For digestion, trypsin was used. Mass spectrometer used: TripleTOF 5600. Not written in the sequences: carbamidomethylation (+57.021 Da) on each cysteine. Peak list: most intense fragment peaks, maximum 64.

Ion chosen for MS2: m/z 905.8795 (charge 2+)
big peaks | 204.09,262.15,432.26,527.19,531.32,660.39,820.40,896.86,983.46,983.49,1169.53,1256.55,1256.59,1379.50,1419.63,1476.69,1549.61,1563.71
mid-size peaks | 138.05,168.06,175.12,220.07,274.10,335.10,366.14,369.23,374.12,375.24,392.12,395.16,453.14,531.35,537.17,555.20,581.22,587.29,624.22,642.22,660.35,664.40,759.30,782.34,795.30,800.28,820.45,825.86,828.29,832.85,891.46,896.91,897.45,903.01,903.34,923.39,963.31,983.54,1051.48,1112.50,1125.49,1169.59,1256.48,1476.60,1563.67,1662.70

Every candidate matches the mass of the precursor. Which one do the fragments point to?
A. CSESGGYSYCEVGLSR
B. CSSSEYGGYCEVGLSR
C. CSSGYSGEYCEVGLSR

Candidate C.

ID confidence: high
Fragment ions:
y1	175.12
a2	220.07
y2	262.15
SGE internal	274.10
b3	335.10
b4-18	374.12
y3	375.24
b4	392.12
SSGY internal	395.16
y4	432.26
y5	531.32
b5-18	537.17
b6-18	624.22
b6	642.22
y14^2+	782.34
y7	820.40
y15^2+	825.86
b8	828.29
prec-18^2+	896.86
y8	983.46
y9	1112.50
y10	1169.53
y11	1256.55
b12	1379.50
y12	1419.63
b14	1549.61
y14	1563.67